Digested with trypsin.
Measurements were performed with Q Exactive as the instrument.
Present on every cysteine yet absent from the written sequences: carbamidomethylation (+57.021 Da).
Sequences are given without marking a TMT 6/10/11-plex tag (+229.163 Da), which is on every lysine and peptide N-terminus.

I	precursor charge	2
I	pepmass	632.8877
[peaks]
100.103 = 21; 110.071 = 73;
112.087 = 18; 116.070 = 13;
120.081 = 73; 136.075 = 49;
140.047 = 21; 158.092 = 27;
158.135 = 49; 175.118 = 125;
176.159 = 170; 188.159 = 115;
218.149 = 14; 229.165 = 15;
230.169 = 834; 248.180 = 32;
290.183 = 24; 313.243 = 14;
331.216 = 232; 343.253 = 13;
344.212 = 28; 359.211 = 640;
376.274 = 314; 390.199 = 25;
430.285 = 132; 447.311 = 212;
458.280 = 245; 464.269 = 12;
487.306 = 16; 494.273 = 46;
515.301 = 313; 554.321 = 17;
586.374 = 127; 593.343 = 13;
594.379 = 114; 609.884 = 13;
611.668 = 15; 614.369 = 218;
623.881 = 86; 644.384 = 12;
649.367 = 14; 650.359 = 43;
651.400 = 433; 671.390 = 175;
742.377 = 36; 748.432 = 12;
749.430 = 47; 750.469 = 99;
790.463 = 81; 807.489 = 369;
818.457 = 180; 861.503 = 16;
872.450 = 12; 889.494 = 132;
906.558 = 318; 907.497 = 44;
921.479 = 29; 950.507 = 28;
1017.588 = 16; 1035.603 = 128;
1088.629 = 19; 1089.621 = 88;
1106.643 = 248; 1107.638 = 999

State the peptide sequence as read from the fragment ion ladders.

Precursor m/z 632.8877 at 2+ works out to 1263.761 Da neutral mass.

Reading the y ions from the C-terminus, with water plus a proton (19.018) as the start:
y1 376.274: +357.256 = K(+229.16)
y2 447.311: +71.037 = A
y3 594.379: +147.068 = F
y4 651.400: +57.021 = G
y5 750.469: +99.069 = V
y6 807.489: +57.020 = G
y7 906.558: +99.069 = V
Difference between MH+ and the last y ion: 358.21 = E with the terminal +229.16

b series | from N-terminus | start H+ (1.007):
b1 359.211: +358.204 = E with the terminal +229.16
b2 458.280: +99.069 = V
b3 515.301: +57.021 = G
b4 614.369: +99.068 = V
b5 671.390: +57.021 = G
b6 818.457: +147.067 = F
b7 889.494: +71.037 = A
Between the last b ion and the whole peptide (MH+ - H2O): 357.26 = K(+229.16)

We match the spectrum to EVGVGFAK, calculated mass 1263.759 Da.

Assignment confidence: 0.99
Fragment ions:
m/z 120.08: F immonium
m/z 230.17: tag ion
m/z 331.22: a_1+
m/z 359.21: b_1+
m/z 376.27: y_1+
m/z 430.29: a_2+
m/z 447.31: y_2+
m/z 458.28: b_2+
m/z 487.31: a_3+
m/z 515.30: b_3+
m/z 586.37: a_4+
m/z 594.38: y_3+
m/z 614.37: b_4+
m/z 623.88: prec-H2O++
m/z 651.40: y_4+
m/z 671.39: b_5+
m/z 750.47: y_5+
m/z 790.46: y_6-NH3+
m/z 807.49: y_6+
m/z 818.46: b_6+
m/z 861.50: a_7+
m/z 889.49: b_7+
m/z 906.56: y_7+